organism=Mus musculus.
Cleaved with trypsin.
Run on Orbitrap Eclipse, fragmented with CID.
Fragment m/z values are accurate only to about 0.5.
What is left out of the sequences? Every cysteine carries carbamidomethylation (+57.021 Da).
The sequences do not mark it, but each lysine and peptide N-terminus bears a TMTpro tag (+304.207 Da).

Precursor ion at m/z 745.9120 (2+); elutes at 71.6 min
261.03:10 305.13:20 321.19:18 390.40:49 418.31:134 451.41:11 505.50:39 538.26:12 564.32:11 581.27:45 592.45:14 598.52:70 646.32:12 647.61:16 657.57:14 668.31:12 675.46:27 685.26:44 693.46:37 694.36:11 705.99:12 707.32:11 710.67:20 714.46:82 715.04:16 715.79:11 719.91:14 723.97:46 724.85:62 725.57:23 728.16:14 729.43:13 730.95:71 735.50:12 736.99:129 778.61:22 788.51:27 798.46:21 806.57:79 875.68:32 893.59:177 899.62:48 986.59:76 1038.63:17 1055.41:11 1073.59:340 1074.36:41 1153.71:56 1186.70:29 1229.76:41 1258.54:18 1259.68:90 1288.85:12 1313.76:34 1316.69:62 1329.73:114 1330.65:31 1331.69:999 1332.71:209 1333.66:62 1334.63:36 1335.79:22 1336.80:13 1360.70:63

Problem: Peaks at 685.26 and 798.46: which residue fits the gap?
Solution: The spacing comes out at 113.20. That corresponds to leucine or isoleucine (L/I), residue mass 113.08.

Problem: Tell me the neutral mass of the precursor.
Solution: It comes to 1489.809 Da, via (m/z − 1.00728) × 2.

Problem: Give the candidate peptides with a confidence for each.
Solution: LSSTISPYYR (confidence 0.99)

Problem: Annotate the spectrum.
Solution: {"598.52": "y4", "685.26": "y5", "798.46": "y6", "899.62": "y7", "986.59": "y8", "1073.59": "y9", "418.31": "b1", "505.50": "b2", "592.45": "b3", "693.46": "b4", "806.57": "b5", "893.59": "b6", "1153.71": "b8", "1316.69": "b9", "581.27": "y4-NH3", "675.46": "b4-H2O", "788.51": "b5-H2O", "875.68": "b6-H2O", "390.40": "a1", "778.61": "a5", "736.99": "p-H2O++", "694.36": "b4 iso1"}

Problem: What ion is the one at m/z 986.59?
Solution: m/z 986.59 is assigned as y8, that is, the last 8 residues (STISPYYR), charge 1+.